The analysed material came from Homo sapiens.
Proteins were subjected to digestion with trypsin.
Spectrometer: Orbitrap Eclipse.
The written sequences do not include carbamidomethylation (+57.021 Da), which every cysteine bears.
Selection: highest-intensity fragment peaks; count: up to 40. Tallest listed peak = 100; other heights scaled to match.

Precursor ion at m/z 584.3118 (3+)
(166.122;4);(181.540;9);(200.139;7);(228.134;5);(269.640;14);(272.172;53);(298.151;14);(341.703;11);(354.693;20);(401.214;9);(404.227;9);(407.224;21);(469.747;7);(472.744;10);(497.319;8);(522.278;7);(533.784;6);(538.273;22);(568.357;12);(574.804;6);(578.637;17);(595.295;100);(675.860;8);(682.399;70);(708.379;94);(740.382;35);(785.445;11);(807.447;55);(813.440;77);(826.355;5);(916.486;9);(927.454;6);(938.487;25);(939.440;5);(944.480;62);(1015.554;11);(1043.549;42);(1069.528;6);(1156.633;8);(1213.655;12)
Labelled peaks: 272.172 = y2 +PR | 401.214 = y3 +E | 538.273 = y4 +H | 269.640 = y4++ | 595.295 = y5 +G | 298.151 = y5++ | 708.379 = y6 +L | 354.693 = y6++ | 807.447 = y7 +V | 404.227 = y7++ | 938.487 = y8 +M | 469.747 = y8++ | 1069.528 = y9 +M | 497.319 = b4 | 568.357 = b5 +A | 682.399 = b6 +N | 341.703 = b6++ | 813.440 = b7 +M | 407.224 = b7++ | 944.480 = b8 +M | 472.744 = b8++ | 1043.549 = b9 +V | 522.278 = b9++ | 1156.633 = b10 +L | 1213.655 = b11 +G | 675.860 = b12++ +H | 740.382 = b13++ +E | 927.454 = b8-NH3 | 785.445 = a7 | 916.486 = a8 | 1015.554 = a9 | 578.637 = parent-NH3+++ | 200.139 = internal IN-CO | 228.134 = internal IN
Ranking:
#1 RLINANMMVLGHEPR	firm, 99%
Mods: none
Calculated mass: 1749.9131 Da
Error: +0.3 ppm
Explained intensity: 96%
Backbone bonds with an ion: 10 of 14
Protein: 26S proteasome non-ATPase regulatory subunit 14 (PSMD14, O00487)
Residues: 161-175
Protein's organism: Homo sapiens
Measured neutral mass: 1749.914 Da
Peptide ends: one end was not made by the enzyme
Order not fixed by the main ion series: R1-N4, P14-R15